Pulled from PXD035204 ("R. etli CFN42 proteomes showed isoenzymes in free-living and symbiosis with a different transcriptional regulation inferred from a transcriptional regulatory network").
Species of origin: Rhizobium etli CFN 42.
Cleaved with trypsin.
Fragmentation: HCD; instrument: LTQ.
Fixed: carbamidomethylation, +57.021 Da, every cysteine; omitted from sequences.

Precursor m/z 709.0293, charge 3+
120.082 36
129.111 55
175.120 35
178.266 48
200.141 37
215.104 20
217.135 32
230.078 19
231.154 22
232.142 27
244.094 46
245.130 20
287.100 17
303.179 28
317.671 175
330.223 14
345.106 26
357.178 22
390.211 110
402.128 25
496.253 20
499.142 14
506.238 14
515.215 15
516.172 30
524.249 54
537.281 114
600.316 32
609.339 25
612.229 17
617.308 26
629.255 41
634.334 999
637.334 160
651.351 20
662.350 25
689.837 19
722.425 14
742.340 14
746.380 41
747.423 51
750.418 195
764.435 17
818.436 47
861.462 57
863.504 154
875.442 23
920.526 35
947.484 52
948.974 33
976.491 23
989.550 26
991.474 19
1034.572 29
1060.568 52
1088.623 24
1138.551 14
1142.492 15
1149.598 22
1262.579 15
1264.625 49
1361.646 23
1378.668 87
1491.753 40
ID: VDATHIIIGNDN[Deamidated]NLPFSAGR (prob. 98%)
Chemical formula: C92H145N27O31 | Backbone bonds with an ion: 16 of 19 | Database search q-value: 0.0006 | Observed mass: 2124.066 Da | Order not fixed by the main ion series: V1-D2, A3-H5
Assigned peaks:
m/z 120.08: immonium F
m/z 175.12: y1
m/z 215.10: b2
m/z 217.14: int. PF-CO
m/z 230.08: int. ND
m/z 232.14: y2
m/z 245.13: int. PF
m/z 287.10: int. GND
m/z 303.18: y3
m/z 317.67: y6++
m/z 345.11: int. NDN[Deamidated]
m/z 390.21: y4
m/z 402.13: int. GNDN[Deamidated]
m/z 496.25: a5
m/z 506.24: b5-H2O
m/z 524.25: b5
m/z 537.28: y5
m/z 609.34: a6
m/z 617.31: y6-NH3
m/z 634.33: y6
m/z 637.33: b6
m/z 689.84: b13++
m/z 722.43: a7
m/z 746.38: b14++
m/z 747.42: y7
m/z 750.42: b7
m/z 861.46: y8
m/z 863.50: b8
m/z 920.53: b9
m/z 947.48: b18++
m/z 976.49: y9
m/z 1034.57: b10
m/z 1149.60: b11
m/z 1262.58: y12
m/z 1264.63: b12
m/z 1361.65: b13-NH3
m/z 1378.67: b13
m/z 1491.75: b14